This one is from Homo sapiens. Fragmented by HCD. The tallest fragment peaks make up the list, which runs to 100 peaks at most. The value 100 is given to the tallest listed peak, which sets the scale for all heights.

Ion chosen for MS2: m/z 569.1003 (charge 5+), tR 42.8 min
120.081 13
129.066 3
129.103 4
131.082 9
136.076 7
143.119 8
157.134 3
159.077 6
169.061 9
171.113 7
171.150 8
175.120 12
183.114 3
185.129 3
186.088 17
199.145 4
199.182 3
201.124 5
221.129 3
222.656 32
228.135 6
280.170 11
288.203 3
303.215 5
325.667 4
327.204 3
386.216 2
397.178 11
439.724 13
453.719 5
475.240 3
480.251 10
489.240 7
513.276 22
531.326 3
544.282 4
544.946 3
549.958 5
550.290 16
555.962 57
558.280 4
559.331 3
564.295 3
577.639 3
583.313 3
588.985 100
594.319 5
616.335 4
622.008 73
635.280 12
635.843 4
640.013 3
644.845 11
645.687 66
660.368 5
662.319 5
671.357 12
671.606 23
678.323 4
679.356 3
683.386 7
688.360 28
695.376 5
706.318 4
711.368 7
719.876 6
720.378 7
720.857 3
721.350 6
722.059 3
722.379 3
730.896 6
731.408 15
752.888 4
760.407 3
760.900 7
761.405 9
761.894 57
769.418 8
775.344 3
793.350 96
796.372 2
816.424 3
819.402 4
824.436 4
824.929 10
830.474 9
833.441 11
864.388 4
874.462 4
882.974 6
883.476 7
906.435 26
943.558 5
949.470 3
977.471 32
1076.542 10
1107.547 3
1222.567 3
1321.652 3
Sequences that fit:
  SAAREYDIAVVQVSSRVTFSDDIRR as its M+1 isotope	0.90
PTMs: none | Elemental formula: C121H198N38O41 | Share of listed intensity explained: 67% | Observed mass: 2840.465 Da (M+1 peak)
Explained peaks: 120.081 = Imm-F, 131.082 = a2, 136.076 = Imm-Y, 143.119 = AV-CO internal, 157.134 = IA-CO internal, 159.077 = b2, 171.113 = AV internal, 171.150 = VV-CO internal, 175.120 = y1, 183.114 = VT-H2O internal, 185.129 = IA internal, 199.145 = VV internal, 201.124 = VT internal, 222.656 = y3++, 228.135 = VQ internal, 280.170 = y4++, 327.204 = VVQ internal, 386.216 = b4, 397.178 = b7++, 453.719 = b8++, 480.251 = y12+++, 489.240 = b9++, 513.276 = y13+++, 555.962 = y14+++, 559.331 = y4, 588.985 = y15+++, 622.008 = y16+++, 645.687 = y17+++, 678.323 = b6, 683.386 = y18+++, 711.368 = y12-NH3++, 719.876 = y12++, 720.378 = y12++ iso1, 760.407 = y13-H2O++, 760.900 = y13-NH3++, 761.405 = y13-NH3++ iso1, 775.344 = b7-H2O, 793.350 = b7, 824.436 = y14-H2O++, 824.929 = y14-NH3++, 833.441 = y14++, 874.462 = y15-NH3++, 882.974 = y15++, 883.476 = y15++ iso1, 906.435 = b8, 977.471 = b9, 1076.542 = b10